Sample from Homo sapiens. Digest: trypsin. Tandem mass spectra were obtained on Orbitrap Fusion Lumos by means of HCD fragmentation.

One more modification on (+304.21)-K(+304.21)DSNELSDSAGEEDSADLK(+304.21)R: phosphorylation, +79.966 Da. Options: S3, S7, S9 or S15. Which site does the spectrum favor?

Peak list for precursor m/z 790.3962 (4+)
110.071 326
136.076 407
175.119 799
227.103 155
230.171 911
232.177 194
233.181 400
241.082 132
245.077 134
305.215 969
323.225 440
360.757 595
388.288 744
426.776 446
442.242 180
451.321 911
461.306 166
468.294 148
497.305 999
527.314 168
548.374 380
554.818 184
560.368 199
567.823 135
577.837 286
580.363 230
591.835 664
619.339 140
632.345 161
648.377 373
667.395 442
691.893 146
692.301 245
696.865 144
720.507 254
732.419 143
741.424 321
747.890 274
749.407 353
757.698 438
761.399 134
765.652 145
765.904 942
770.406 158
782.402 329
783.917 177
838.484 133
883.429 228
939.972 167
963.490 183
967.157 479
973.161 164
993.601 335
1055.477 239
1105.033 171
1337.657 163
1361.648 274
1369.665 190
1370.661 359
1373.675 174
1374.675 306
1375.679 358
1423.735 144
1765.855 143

Fits S9, not S7: b7(2+) at 691.893 and b8(2+) at 749.407. When tested against b5(2+) at 591.835, b6(2+) at 648.377 and b8(2+) at 749.407, the placement at S9 holds and the placement at S3 does not. Looking at y6(2+) at 497.305, y11(2+) at 747.890 and y6 at 993.601, the match is with S9, not with S15. The site is S9: (+304.21)-K(+304.21)DSNELSDS(+79.97)AGEEDSADLK(+304.21)R.

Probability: 0.99
Fragment matches:
175.119 y1
305.215 tag ion
360.757 y3(2+)
426.776 b2(2+)
497.305 y6(2+)
527.314 b4(2+)
554.818 y7(2+)
591.835 b5(2+)
619.339 y8(2+)
648.377 b6(2+)
691.893 b7(2+)
720.507 y3
747.890 y11(2+)
749.407 b8(2+)
765.904 parent-H3PO4(4+)
782.402 y12-H3PO4(2+)
783.917 b9-H3PO4(2+)
883.429 y14-H3PO4(2+)
939.972 y15-H3PO4(2+)
993.601 y6
1105.033 y18-H3PO4(2+)
1423.735 y10
1765.855 y14-H3PO4